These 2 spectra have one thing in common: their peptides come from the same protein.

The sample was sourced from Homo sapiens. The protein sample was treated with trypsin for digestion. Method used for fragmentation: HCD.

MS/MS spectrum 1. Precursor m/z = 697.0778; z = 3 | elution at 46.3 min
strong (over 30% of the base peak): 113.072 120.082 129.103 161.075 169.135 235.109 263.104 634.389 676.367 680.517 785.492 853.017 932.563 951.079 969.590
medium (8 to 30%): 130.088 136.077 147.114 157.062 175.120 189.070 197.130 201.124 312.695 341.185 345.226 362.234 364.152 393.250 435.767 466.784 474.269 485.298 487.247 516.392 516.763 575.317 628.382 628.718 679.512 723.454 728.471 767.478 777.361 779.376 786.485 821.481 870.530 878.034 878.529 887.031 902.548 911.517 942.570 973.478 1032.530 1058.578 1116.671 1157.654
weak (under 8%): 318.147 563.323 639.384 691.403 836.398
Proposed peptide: GMPVTARVVFVFGPDKKLK (confidence 99%)
Peaks accounted for: 147.11 y1+; 516.39 y4+; 728.47 y6+; 785.49 y7+; 393.25 y7++; 932.56 y8+; 466.78 y8++; 639.38 y11++; 853.02 y15++; 902.55 y16++; 951.08 y17++; 634.39 y17+++; 189.07 b2+; 911.52 b9+; 1058.58 b10+; 1157.65 b11+; 129.10 y1-H2O+; 130.09 y1-NH3+; 767.48 y7-H2O+; 942.57 y17-NH3++; 161.08 a2+; 691.40 precursor-NH3+++; 341.19 int. PDK; 120.08 imm. F

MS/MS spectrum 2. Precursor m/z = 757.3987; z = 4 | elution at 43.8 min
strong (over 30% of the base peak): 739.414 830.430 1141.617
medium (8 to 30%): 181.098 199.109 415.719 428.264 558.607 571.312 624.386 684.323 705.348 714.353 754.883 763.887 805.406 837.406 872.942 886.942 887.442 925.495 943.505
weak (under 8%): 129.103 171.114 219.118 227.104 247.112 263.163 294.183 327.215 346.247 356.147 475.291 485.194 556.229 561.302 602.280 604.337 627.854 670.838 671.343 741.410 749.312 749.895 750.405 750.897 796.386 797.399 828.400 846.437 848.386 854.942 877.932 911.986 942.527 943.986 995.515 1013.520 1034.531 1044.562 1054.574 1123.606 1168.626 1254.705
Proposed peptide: RVATPVDWKDGDSVM[Oxidation]VLPTIPEEEAKK (confidence 99%)
Peaks accounted for: 346.25 y3+; 475.29 y4+; 604.34 y5+; 830.43 y7+; 415.72 y7++; 1044.56 y9+; 1141.62 y10+; 571.31 y10++; 1254.71 y11+; 627.85 y11++; 327.22 b3+; 428.26 b4+; 263.16 b5++; 624.39 b6+; 739.41 b7+; 925.50 b8+; 1168.63 b10+; 670.84 b12++; 714.35 b13++; 763.89 b14++; 837.41 b15++; 558.61 b15+++; 886.94 b16++; 129.10 y1-H2O+; 1123.61 y10-H2O+; 705.35 b13-H2O++; 754.88 b14-H2O++; 828.40 b15-H2O++; 877.93 b16-H2O++; 171.11 int. VA; 181.10 int. TP-H2O; 199.11 int. TP; 219.12 int. VM[Oxidation]-CO; 227.10 int. PE; 247.11 int. VM[Oxidation]; 356.15 int. PEE; 485.19 int. PEEE; 556.23 int. PEEEA; 684.32 int. PEEEAK; 671.34 b12++ isotope; 887.44 b16++ isotope

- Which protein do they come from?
  Peroxiredoxin-6 (PRDX6, P30041).

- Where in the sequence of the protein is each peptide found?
  GMPVTARVVFVFGPDKKLK (126-144), RVATPVDWKDGDSVMVLPTIPEEEAKK (174-200).

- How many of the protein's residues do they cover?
  Of the 224 residues in the protein, the peptides cover 46, or 21%.